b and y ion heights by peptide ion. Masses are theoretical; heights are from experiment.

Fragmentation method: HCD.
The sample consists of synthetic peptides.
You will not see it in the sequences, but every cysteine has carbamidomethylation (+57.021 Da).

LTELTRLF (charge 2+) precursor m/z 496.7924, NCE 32
778.45=100 (y6)
649.40=53 (y5)
879.49=50 (y7)
536.32=32 (y4)
215.14=21 (b2)
166.09=14 (y1)
435.27=7 (y3)
714.41=6 (b6)
344.18=5 (b3)
279.17=2 (y2)
827.50=2 (b7)
357.71=1 (b6++)

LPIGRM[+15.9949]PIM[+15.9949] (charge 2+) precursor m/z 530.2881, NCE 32
473.75=100 (y8++)
166.05=54 (y1)
736.35=48 (y6)
211.14=38 (b2)
849.43=36 (y7)
391.22=23 (b7++)
946.48=16 (y8)
781.44=12 (b7)
684.39=11 (b6)
894.52=11 (b8)
376.19=6 (y3)
447.77=6 (b8++)
324.23=3 (b3)
342.70=3 (b6++)
537.35=3 (b5)
679.33=3 (y5)
279.14=2 (y2)
425.22=2 (y7++)
381.25=1 (b4)

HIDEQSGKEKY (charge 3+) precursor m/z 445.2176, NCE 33
251.15=100 (b2)
495.22=97 (b4)
366.18=80 (b3)
182.08=68 (y1)
711.37=44 (y6)
310.18=36 (y2)
623.28=32 (b5)
624.34=32 (y5)
439.22=30 (y3)
512.74=17 (b9++)
567.31=14 (y4)
576.79=13 (b10++)
767.33=13 (b7)
542.25=11 (y9++)
895.43=9 (b8)
312.67=6 (y5++)
356.19=6 (y6++)
598.79=6 (y10++)
710.31=5 (b6)
839.43=4 (y7)
284.16=3 (y4++)
1024.47=3 (b9)

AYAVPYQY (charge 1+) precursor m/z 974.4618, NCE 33
306.14=100 (b3)
235.11=70 (b2)
570.26=67 (y4)
310.14=55 (y2)
473.20=15 (y3)
405.21=6 (b4)
669.32=6 (y5)
182.08=4 (y1)
793.39=3 (b7)
502.27=2 (b5)

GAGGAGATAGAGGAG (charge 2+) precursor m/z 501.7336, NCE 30
147.08=100 (y2)
314.15=25 (b5)
243.11=23 (b4)
129.07=22 (b2)
543.25=19 (b8)
389.18=15 (y6)
371.17=14 (b6)
460.22=12 (y7)
561.26=12 (y8)
671.31=12 (b10)
856.39=12 (b13)
186.09=11 (b3)
442.20=10 (b7)
614.29=7 (b9)
689.32=6 (y10)
332.16=4 (y5)

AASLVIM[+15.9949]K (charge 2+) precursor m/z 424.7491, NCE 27
706.42=100 (y6)
506.30=84 (y4)
143.08=68 (b2)
407.23=53 (y3)
294.15=36 (y2)
619.38=28 (y5)
230.11=20 (b3)
777.45=12 (y7)
147.11=9 (y1)
353.71=6 (y6++)
310.20=4 (y5++)
343.20=3 (b4)
389.23=3 (y7++)
253.65=2 (y4++)

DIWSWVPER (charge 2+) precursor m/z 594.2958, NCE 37
773.39=100 (y6)
401.21=92 (y3)
686.36=65 (y5)
500.28=59 (y4)
959.47=48 (y7)
175.12=40 (y1)
229.12=18 (b2)
502.23=6 (b4)
304.16=3 (y2)

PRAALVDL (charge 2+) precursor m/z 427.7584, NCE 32
509.32=100 (b5)
723.41=67 (b7)
608.39=50 (b6)
132.10=49 (y1)
247.13=39 (y2)
396.24=22 (b4)
254.16=6 (b2)
255.16=4 (b5++)
362.21=4 (b7++)
198.62=2 (b4++)

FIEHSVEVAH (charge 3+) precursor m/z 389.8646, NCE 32
156.08=100 (y1)
227.11=34 (y2)
389.70=21 (y7++)
641.33=20 (y6)
455.22=11 (y4)
326.18=9 (y3)
554.29=7 (y5)
454.22=6 (y8++)
778.38=4 (y7)
228.12=3 (y4++)
261.16=2 (b2)
264.13=2 (b4++)
510.76=2 (y9++)
527.26=2 (b4)
842.40=2 (b7)

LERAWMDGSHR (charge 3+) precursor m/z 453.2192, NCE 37
456.23=100 (y4)
571.26=85 (y5)
175.12=61 (y1)
656.35=49 (b5)
470.27=26 (b4)
622.78=24 (y10++)
399.24=22 (b3)
702.30=22 (y6)
312.18=18 (y2)
228.62=13 (y4++)
558.26=10 (y9++)
156.59=9 (y2++)
200.11=8 (y3++)
902.42=6 (b7)
328.68=5 (b5++)
787.39=5 (b6)
959.42=5 (y8)
243.13=4 (b2)
888.38=3 (y7)

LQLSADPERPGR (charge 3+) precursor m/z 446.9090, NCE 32
356.20=100 (y6++)
549.29=46 (y10++)
492.75=23 (y9++)
242.15=13 (b2)
329.19=6 (y3)
243.15=5 (y4++)
613.32=5 (y11++)
449.23=4 (y8++)
413.71=3 (y7++)
711.39=3 (y6)
175.12=2 (y1)
485.29=1 (y4)